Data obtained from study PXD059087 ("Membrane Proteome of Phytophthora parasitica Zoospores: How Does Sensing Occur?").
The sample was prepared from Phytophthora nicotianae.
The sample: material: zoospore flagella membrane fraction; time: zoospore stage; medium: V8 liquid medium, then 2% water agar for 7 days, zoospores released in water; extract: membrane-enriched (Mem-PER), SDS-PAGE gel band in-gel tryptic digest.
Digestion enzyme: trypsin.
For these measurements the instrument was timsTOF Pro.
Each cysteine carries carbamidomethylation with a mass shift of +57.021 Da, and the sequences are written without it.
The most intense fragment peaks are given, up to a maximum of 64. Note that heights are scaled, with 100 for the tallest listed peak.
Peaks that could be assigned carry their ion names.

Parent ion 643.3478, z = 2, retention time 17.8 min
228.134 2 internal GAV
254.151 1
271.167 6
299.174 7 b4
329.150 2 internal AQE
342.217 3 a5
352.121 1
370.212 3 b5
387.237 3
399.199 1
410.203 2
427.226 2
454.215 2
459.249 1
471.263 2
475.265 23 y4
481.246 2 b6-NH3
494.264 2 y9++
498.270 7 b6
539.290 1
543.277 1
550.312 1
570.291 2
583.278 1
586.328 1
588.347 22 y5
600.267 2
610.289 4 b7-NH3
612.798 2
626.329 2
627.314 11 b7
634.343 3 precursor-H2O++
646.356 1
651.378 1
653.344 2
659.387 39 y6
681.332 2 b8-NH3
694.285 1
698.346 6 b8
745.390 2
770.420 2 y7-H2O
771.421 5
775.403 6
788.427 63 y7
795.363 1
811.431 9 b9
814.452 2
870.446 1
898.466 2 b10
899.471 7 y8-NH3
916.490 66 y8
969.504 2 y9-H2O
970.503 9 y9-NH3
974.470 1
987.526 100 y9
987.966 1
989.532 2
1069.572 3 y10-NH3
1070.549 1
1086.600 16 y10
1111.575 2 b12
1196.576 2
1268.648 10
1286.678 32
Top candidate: AGAVAQEALSNVR
Certainty: 99%
Mods: none
Formula: C53H92N18O19
Calculated monoisotopic mass: 1284.6786 Da
Precursor mass error: +1.9 ppm
Matched intensity: 79%
Cleavages seen: 9 of 12
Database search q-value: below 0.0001
Measured neutral mass: 1284.681 Da